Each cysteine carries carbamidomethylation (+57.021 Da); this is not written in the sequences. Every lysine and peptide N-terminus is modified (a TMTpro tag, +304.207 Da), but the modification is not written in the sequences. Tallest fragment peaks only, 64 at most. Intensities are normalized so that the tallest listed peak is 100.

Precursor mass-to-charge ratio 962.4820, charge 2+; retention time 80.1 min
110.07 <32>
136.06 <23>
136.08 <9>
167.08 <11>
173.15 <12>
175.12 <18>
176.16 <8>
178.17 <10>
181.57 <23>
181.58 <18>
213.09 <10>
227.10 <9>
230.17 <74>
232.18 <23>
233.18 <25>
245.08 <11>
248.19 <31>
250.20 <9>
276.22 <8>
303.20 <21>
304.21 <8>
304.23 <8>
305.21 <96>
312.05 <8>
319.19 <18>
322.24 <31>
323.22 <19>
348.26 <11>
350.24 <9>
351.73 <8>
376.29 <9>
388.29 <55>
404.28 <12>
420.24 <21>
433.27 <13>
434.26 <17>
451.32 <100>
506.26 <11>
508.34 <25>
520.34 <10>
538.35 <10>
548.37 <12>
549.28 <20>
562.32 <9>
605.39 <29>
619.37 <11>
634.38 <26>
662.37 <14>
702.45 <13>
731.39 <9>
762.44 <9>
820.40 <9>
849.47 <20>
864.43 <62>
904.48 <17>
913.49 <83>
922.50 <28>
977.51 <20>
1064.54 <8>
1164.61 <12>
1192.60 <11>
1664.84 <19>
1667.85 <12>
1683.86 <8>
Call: DELSDISQGGS(+79.97)K
Est. probability: 0.99
PTMs: phosphorylation on S11 | Molecular formula: C65[13C]14H133N16[15N]4O32P | Calculated mass: 1922.9483 Da | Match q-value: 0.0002 | Source protein: C-Jun-amino-terminal kinase-interacting protein 4 (Spag9, Q58A65) | Protein positions: 262-273 | Organism: Mus musculus | Measured neutral mass: 1922.949 Da
Fragment annotation:
305.21	tag ion
420.24	b1+
451.32	y1+
520.34	y2-H3PO4+
549.28	b2+
662.37	b3+
731.39	b4-H2O+
762.44	y5-H3PO4+
849.47	y6-H3PO4+
864.43	b5+
913.49	precursor-H3PO4++
977.51	b6+
1064.54	b7+
1164.61	y9-H3PO4+
1192.60	b8+

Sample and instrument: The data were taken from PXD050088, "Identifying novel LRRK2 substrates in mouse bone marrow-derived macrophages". This sample is of Mus musculus origin. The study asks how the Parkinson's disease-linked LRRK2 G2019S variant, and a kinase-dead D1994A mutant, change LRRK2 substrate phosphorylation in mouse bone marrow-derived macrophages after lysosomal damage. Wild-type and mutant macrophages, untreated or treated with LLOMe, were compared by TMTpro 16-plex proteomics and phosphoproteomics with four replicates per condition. Cells lysed in urea buffer, reduced, alkylated, digested with LysC and trypsin, TMTpro 16-plex labelled and pooled. Phosphopeptides enriched by sequential metal oxide affinity chromatography (SMOAC), basic reversed-phase fractionated, analysed on an Orbitrap Eclipse with HCD MS2 or SPS MS3. The sample: material: bone marrow-derived macrophages. Proteins were cut into peptides with trypsin. Acquisition details: instrument Orbitrap Eclipse, fragmentation HCD.